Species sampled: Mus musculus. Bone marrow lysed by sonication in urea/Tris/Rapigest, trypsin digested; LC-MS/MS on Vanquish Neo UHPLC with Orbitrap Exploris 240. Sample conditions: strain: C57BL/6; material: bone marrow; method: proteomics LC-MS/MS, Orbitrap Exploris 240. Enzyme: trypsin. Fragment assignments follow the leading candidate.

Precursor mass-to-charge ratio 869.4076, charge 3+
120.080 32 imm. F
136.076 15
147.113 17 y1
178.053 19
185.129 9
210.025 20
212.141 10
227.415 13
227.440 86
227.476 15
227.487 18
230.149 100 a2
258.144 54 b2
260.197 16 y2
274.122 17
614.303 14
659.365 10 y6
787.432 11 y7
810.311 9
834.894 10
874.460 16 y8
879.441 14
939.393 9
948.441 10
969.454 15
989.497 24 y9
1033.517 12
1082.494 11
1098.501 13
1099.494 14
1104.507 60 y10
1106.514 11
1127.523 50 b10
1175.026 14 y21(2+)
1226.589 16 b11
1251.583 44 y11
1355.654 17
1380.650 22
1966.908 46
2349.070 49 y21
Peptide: (cam)-SIVNNGHSFNVEFDDSQDNAVLK (confidence 50%)
Measured neutral mass: 2605.201 Da